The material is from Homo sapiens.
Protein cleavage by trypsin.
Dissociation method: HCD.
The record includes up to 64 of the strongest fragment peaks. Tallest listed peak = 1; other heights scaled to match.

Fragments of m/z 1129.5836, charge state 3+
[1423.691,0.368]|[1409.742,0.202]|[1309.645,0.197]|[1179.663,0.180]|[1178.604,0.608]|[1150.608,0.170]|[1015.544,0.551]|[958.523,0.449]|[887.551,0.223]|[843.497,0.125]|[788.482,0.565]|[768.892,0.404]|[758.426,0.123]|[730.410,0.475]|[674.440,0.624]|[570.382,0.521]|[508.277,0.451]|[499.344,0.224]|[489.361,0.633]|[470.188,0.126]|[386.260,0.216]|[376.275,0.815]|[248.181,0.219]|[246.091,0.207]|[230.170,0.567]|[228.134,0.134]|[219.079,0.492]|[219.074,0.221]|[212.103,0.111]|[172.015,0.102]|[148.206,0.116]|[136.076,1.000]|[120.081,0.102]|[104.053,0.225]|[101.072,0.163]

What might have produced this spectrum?
[+229.1629]-GVLAC[+57.0215]LDGYMNIALEQTEEYVNGQLK[+229.1629]
Conf.: 99%
Alternatives: none found

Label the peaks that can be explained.
101.072 [imm Q], 104.053 [imm M], 136.076 [imm Y], 228.134 [internal NI], 230.170 [tag ion], 246.091 [internal MN], 376.275 [y1], 386.260 [b2], 489.361 [y2], 499.344 [b3], 570.382 [b4], 674.440 [y4], 730.410 [b5], 788.482 [y5], 843.497 [b6], 887.551 [y6], 958.523 [b7], 1015.544 [b8], 1150.608 [a9], 1178.604 [b9], 1179.663 [y8], 1309.645 [b10], 1409.742 [y10], 1423.691 [b11]

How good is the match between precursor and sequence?
Taking 1129.5841 as the calculated m/z, the error equals -0.4 ppm.

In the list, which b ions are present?
b2, b3, b4, b5, b6, b7, b8, b9, b10 and b11.

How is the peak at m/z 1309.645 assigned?
The signal at m/z 1309.645 is annotated b10: the first 10 residues (GVLACLDGYM), charge 1+.